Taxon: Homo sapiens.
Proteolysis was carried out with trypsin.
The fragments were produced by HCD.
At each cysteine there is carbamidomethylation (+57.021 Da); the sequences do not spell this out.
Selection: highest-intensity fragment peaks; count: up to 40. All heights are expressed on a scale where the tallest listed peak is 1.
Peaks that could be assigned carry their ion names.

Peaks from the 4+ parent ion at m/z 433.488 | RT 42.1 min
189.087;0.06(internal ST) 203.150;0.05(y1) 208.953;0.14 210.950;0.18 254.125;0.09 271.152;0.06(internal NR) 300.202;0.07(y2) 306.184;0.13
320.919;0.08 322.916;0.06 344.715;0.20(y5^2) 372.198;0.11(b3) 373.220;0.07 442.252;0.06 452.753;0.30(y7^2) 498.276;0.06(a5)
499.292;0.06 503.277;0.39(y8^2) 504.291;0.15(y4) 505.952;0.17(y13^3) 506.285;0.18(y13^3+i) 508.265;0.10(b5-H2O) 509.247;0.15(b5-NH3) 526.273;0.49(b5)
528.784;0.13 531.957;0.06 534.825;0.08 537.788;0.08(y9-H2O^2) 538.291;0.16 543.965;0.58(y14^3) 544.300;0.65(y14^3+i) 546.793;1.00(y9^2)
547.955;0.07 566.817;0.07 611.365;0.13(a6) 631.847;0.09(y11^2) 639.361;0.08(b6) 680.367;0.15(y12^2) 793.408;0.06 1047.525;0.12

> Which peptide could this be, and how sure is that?
TNRPGISTTDR(me2)GFPR(me2) (90%)

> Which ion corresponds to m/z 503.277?
At m/z 503.277: y8^2, corresponding to the last 8 residues (TTDRGFPR), charge 2+.

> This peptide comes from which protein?
Polyadenylate-binding protein 2 (PABPN1, Q86U42), residues 249 to 263; the same sequence is also encoded elsewhere (other genes: 1).

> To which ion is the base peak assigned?
At m/z 546.793: y9^2, corresponding to the last 9 residues (STTDRGFPR), charge 2+.